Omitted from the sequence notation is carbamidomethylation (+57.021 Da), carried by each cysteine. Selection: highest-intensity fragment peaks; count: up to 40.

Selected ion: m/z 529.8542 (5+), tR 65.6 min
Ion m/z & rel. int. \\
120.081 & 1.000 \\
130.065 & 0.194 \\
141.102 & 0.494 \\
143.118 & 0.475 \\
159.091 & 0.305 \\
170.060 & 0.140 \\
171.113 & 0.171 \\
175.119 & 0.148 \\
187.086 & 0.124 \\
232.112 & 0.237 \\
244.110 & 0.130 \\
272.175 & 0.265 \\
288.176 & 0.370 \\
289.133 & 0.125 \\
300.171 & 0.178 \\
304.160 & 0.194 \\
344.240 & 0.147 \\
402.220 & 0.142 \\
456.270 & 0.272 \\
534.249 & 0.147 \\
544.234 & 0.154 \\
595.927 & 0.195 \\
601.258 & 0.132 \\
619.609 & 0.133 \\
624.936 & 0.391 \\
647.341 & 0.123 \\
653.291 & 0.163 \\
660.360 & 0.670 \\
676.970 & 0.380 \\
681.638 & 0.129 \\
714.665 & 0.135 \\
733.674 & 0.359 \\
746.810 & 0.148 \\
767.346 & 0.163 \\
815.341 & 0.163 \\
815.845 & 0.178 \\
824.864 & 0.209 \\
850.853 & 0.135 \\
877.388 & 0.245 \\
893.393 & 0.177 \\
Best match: RIWFGIATAHDFESHDDITEER, confident
Modified residues: none
Chemical formula: C117H169N33O38
Monoisotopic mass: 2644.2306 Da
Error: +1.5 ppm
Explained intensity: 55%
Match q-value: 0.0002
Order not fixed by the main ion series: R1-W3, D11-H15, D16-I18, T19-E20
Peaks accounted for: 120.081 immonium F | 143.118 internal GI-CO | 159.091 immonium W | 171.113 internal GI | 175.119 y1 | 272.175 internal IW-CO | 300.171 internal IW | 304.160 y2 | 456.270 b3 | 534.249 y4 | 601.258 y15+++ | 624.936 y16+++ | 660.360 b5 | 681.638 y18+++ | 746.810 y12++ | 815.341 y13++ | 815.845 y13++ iso1 | 850.853 y14++ | 877.388 y7

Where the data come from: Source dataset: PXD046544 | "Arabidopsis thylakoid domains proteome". Species sampled: Arabidopsis thaliana. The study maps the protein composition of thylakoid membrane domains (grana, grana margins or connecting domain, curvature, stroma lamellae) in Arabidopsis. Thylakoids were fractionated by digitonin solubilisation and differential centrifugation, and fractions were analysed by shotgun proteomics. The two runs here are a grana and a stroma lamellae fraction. The sample: strain: Col-0; genotype: wild type; material: thylakoid stroma lamellae fraction. Digestion protease: trypsin. Tandem mass spectra were obtained on Q Exactive by means of HCD fragmentation.